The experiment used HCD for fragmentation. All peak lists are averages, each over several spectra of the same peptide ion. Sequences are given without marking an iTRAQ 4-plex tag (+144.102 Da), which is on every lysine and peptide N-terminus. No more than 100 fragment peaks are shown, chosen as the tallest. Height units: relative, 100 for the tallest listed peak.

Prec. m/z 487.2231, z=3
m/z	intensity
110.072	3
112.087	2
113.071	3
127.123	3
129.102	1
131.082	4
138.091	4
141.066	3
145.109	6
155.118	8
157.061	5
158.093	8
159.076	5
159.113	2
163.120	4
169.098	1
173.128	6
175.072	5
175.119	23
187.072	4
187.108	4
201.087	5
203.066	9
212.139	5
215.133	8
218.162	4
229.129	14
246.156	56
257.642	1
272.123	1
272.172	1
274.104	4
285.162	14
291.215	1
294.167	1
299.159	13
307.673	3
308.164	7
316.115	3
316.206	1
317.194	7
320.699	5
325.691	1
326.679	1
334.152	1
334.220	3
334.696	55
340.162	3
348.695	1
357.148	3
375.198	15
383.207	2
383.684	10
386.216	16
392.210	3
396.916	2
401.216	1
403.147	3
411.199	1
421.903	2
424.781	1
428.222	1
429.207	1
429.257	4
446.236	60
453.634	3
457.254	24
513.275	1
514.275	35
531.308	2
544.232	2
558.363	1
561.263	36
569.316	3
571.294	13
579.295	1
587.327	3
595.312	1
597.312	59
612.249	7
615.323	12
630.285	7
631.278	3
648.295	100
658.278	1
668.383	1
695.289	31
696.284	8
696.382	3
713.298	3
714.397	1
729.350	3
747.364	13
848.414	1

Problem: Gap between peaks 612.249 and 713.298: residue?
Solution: That is a gap of 101.049, so it matches threonine (T) (residue mass 101.048).

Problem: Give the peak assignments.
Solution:
112.087: R-NH3 immonium
131.082: internal GT-CO
141.066: internal GT-H2O
145.109: cleaved tag
158.093: y1-NH3
159.076: internal GT
159.113: internal VS-CO
169.098: internal VS-H2O
175.072: internal SD-CO
175.119: y1
187.072: internal DA
187.108: internal VS
201.087: internal AE
203.066: internal SD
218.162: a1
229.129: y2-NH3
246.156: b1
272.123: internal AEA
274.104: internal SDA
316.115: internal DAE
317.194: b2
375.198: y3
386.216: b3-H3PO4
403.147: internal SDAE
428.222: y4-H2O
429.207: y4-NH3
446.236: y4
457.254: b4-H3PO4
514.275: b5-H3PO4
544.232: y5-NH3
561.263: y5
612.249: b5
615.323: b6-H3PO4
630.285: y6-H2O
631.278: y6-H2O isotope
648.295: y6
695.289: b6-H2O
696.284: b6-H2O isotope
713.298: b6
714.397: b7-H3PO4
729.350: y7-H2O
747.364: y7
848.414: y8

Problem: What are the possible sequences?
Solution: TAS[Phospho]AGTVSDAEAR (fairly confident, 95%)

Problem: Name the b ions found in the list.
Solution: b1, b2, b5 and b6.